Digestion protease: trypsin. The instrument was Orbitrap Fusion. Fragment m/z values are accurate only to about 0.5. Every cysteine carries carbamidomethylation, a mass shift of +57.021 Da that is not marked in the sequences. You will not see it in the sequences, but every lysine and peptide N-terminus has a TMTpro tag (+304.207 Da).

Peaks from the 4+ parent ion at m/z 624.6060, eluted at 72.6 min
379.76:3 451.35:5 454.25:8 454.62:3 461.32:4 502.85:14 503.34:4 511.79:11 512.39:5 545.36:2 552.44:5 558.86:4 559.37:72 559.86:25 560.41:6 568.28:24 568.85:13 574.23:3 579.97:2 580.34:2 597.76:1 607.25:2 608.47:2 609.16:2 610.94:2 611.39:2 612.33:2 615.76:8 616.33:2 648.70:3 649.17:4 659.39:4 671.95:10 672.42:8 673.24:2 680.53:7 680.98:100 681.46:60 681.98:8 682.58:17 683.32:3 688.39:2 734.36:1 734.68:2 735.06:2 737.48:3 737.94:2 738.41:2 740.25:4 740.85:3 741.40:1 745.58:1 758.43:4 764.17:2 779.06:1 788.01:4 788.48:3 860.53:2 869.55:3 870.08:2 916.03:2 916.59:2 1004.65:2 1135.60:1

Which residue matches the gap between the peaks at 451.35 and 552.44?
The difference is 101.09, which corresponds to threonine (T), residue mass 101.05.

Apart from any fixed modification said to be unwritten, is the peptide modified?
None.

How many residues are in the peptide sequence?
16 residues.

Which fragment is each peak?
y1 (451.35), y9+++ (454.25), a2 (503.34), b6++ (511.79), y2 (552.44), b3 (659.39), y9-H2O++ (671.95), y9++ (680.98), y10++ (737.48), b4 (758.43), y11++ (788.01), y12++ (869.55), b6-H2O (1004.65)

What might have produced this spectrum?
EPQVYTLPPSREELTK
Estimated probability: 99%

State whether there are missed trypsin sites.
Missed after R11; count 1.

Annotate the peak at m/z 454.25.
That's y9+++ at m/z 454.25, in other words the last 9 residues (PPSREELTK), charge 3+.

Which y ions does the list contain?
y1, y2, y9, y10, y11 and y12.